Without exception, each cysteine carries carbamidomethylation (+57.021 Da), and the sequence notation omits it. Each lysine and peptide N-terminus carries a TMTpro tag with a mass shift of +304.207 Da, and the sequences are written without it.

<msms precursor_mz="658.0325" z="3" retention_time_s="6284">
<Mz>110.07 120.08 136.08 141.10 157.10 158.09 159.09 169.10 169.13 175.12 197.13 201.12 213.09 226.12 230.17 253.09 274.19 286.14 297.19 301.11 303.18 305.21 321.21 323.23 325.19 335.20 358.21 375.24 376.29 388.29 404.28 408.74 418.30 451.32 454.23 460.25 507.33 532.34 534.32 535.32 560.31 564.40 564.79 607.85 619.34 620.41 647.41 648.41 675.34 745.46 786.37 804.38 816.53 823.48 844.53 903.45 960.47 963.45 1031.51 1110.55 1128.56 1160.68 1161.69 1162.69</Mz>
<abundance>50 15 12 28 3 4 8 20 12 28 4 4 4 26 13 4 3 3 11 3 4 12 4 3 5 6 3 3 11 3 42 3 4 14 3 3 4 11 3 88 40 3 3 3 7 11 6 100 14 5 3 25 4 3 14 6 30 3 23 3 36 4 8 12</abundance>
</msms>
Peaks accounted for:
175.12 → y1
274.19 → y2
375.24 → y3
560.31 → y5
675.34 → y6
804.38 → y7
903.45 → y8
960.47 → y9
1031.51 → y10
1128.56 → y11
564.79 → y11(2+)
404.28 → b1
535.32 → b2
648.41 → b3
745.46 → b4
844.53 → b5
158.09 → y1-17
358.21 → y3-17
786.37 → y7-18
1110.55 → y11-18
376.29 → a1
507.33 → a2
620.41 → a3
816.53 → a5
141.10 → PA-28 internal
157.10 → GV internal
169.10 → PA internal
169.13 → PV-28 internal
197.13 → PV internal
201.12 → TV internal
226.12 → PAG internal
286.14 → GVE internal
301.11 → DGQ internal
325.19 → VPAG internal
454.23 → PAGVE internal
305.21 → whole tag
Interpretation: VMIPVPAGVEDGQTVR, 0.99
Molecular formula: C80[13C]7H147N21[15N]2O26S
Precursor mass error: -1.4 ppm
Bonds covered: 14 of 15
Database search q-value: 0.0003
Source protein: DnaJ homolog subfamily A member 3, mitochondrial (DNAJA3, Q96EY1)
Position in protein: 304-319
Organism: Homo sapiens
Observed mass: 1971.076 Da
Stretches of unproven order: G12-Q13

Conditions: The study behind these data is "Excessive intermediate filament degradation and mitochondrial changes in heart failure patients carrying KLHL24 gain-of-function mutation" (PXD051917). Source species: Homo sapiens. The proteins underwent trypsin digestion. Instrument: Orbitrap Exploris 480; fragmentation: HCD.